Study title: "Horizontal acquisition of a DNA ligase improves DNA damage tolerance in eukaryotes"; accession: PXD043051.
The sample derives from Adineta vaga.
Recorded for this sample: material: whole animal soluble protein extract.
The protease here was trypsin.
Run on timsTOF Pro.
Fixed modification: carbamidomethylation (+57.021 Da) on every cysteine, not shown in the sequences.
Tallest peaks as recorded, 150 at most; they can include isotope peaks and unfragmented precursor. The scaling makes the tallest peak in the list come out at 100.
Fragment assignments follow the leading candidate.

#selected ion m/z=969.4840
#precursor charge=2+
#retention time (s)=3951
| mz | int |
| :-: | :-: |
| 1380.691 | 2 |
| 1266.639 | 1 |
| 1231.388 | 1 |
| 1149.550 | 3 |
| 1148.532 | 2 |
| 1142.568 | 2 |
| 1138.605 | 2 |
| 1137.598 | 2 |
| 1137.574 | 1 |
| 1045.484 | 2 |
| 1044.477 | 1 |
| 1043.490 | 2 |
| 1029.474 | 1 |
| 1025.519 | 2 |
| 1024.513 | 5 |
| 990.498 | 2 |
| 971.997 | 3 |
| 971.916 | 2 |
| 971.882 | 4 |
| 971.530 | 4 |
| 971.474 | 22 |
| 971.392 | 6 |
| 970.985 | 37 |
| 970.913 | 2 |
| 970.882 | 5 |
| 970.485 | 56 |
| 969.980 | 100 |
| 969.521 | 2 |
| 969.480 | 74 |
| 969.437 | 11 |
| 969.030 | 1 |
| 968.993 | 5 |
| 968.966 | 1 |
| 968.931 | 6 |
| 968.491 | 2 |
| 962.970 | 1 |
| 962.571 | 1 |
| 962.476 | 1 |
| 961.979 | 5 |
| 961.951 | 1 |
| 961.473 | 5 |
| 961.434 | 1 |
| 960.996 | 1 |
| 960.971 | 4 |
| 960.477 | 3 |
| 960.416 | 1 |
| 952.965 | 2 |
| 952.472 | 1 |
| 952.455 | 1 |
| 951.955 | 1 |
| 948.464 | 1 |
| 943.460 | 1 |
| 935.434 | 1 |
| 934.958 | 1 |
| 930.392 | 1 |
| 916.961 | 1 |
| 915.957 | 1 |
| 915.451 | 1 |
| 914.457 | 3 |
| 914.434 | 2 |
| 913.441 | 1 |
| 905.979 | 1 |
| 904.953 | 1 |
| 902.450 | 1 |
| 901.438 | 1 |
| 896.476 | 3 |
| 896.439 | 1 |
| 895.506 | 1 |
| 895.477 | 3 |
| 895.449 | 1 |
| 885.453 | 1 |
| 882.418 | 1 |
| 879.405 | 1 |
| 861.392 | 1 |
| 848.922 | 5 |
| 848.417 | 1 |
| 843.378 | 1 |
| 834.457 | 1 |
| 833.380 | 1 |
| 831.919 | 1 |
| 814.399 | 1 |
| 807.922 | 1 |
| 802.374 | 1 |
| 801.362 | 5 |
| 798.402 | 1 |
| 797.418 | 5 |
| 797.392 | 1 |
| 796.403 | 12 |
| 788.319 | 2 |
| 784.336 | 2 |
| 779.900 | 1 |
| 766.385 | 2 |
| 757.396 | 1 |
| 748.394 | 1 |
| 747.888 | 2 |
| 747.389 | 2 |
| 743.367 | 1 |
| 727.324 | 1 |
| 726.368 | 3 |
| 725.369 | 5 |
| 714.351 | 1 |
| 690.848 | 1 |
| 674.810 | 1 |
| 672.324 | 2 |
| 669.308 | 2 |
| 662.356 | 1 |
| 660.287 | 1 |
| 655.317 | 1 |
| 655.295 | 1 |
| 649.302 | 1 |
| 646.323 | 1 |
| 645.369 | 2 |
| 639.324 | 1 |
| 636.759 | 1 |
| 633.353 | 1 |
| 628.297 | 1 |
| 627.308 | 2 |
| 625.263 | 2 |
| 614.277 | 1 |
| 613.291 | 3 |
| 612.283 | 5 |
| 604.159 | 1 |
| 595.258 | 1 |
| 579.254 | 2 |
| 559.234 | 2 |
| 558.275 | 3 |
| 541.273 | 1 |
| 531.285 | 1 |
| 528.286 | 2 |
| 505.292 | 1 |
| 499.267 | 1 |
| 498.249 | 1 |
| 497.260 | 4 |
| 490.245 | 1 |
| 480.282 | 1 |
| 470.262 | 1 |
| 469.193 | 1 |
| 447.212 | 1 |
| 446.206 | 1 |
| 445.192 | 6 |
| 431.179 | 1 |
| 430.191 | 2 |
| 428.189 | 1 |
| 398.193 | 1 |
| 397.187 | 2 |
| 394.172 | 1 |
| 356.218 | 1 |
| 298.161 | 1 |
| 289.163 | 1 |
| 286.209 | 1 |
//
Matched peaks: y2 +NR (289.163); y4 +HA (497.260); y5 +D (612.283); y6 +L (725.369); y7 +A (796.403); y8 +V (895.477); y9 +E (1024.513); y10 +L (1137.598); y11 +E (1266.639); y12 +N (1380.691); y12 2+ (690.848); y13 2+ +I (747.389); y15 2+ +SD (848.417); b4 (445.192); b5 +I (558.275); b6 +N (672.324); b7 +E (801.362); b8 +L (914.457); b9 +E (1043.490); b10 +V (1142.568); b16 2+ (882.418); y5-NH3 (595.258); b6-NH3 (655.295); b7-NH3 (784.336); b8-H2O (896.439); prec-H2O 2+ (960.477); prec-NH3 2+ (960.971); prec 2+ (969.480); int. SDIN (430.191); int. INEL (470.262); y5 13C (613.291); y6 13C (726.368); y13 2+ 13C (747.888); y13 2+ 13C2 (748.394); y8 13C (896.476); prec-NH3 2+ 13C (961.473); prec-NH3 2+ 13C2 (961.979); prec-NH3 2+ 13C3 (962.476); prec 2+ 13C (969.980); prec 2+ 13C2 (970.485); prec 2+ 13C3 (970.985); y9 13C (1025.519); y10 13C (1138.605)
Ranked matches:
1. LESDINELEVALDHANR (99%)
Elemental formula: C81H132N24O31
Calculated monoisotopic mass: 1936.9490 Da
Precursor mass error: +2.3 ppm
Precursor neutral mass: 1936.953 Da
Residues whose order the peaks leave open: L1-E2, S3-D4, H14-A15